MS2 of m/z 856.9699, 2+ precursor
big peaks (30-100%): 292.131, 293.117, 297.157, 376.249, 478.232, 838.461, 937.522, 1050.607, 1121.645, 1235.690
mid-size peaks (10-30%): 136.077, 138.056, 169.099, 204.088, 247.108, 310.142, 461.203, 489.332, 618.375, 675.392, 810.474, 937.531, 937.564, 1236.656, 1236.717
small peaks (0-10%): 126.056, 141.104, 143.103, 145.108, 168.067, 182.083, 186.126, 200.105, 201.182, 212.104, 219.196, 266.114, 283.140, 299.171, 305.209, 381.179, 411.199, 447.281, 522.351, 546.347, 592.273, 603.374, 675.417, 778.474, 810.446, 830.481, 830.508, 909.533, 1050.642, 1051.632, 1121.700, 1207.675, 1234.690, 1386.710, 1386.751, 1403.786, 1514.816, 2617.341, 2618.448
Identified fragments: b5 (838.461); b9 (1235.690); b7 (1050.607); b8 (1121.645); int PAQ (297.157); y4 (478.232); y2-NH3 (293.117); b1 (376.249); y2-H2O (292.131); b3 (618.375); b2 (489.332); y2 (310.142); b4 (675.392); b6 (937.531); imm Y (136.077); y4-NH3 (461.203); int NP (212.104); b11-NH3 (1386.751); b11 (1403.786); int NPAQ (411.199); y5 (592.273); y1 (182.083); a6 (909.533); b12-NH3 (1514.816); int ANP (283.140); int LAN (299.171); y3 (381.179)
Top hit: (itraq8)-AIEGYVLANPAQY, very high
Modifications: an iTRAQ 8-plex tag on the N-terminus
Matched intensity: 65%
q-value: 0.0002
Protein match: Bet v I/Major latex protein domain-containing protein (Ahy_B01g055429, A0A445AWB9)
Location: 241-253
Species: Arachis hypogaea
Residues whose order the peaks leave open: none

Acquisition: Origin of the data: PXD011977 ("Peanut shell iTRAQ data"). Species sampled: Arachis hypogaea. The sample: run type: fraction series; material: shell; extract: high-pH reversed-phase peptide fraction; itraq channels: mixed treatment conditions. The proteins were cleaved with trypsin. Note that the instrument was TripleTOF 5600.